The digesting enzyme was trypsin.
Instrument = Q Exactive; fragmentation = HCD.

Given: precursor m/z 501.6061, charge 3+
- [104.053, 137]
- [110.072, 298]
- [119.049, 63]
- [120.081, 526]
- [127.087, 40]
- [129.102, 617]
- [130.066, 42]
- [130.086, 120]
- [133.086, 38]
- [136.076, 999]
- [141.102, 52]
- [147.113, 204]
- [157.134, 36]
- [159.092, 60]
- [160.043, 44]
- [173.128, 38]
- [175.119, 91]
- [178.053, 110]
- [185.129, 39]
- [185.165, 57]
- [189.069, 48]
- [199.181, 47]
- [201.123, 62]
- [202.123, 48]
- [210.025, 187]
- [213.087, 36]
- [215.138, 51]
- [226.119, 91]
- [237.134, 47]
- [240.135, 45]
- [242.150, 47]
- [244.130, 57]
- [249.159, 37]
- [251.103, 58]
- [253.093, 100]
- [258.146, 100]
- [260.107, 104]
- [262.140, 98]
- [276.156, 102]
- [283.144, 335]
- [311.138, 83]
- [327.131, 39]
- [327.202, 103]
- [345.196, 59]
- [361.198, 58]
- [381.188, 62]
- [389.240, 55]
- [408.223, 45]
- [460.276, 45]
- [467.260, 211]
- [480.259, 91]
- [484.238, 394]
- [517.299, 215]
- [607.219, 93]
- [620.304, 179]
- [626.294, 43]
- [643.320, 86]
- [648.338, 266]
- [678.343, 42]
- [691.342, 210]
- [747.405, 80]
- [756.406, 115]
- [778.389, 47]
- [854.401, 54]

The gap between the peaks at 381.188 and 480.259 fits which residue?
A residue mass of 99.068, that of valine (V), matches the observed gap of 99.071.

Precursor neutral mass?
1501.796 Da, calculated as (m/z − 1.00728) × 3.

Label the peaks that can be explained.
147.113	y_1
276.156	y_2
389.240	y_3
460.276	y_4
517.299	y_5
648.338	y_6
747.405	y_7
244.130	b_2
381.188	b_3
480.259	b_4
643.320	b_5
756.406	b_6
129.102	y_1-H2O
130.086	y_1-NH3
258.146	y_2-H2O
130.066	y_2-NH3²⁺
226.119	b_2-H2O
626.294	b_5-NH3
157.134	internal AI-CO
185.129	internal AI
189.069	internal MG
237.134	internal HV
242.150	internal GAI
253.093	internal N[Deamidated]H
260.107	internal MGA
104.053	immonium M
110.072	immonium H
136.076	immonium Y

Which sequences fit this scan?
KN[Deamidated]HVYLVMGAIEK, 98%

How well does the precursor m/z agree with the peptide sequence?
Calculation gives m/z 501.6060, hence an error of +0.1 ppm.

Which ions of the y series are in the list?
y1, y2, y3, y4, y5, y6 and y7.

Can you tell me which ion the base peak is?
The ion observed at m/z 136.076 is immonium Y. It represents the immonium ion of tyrosine.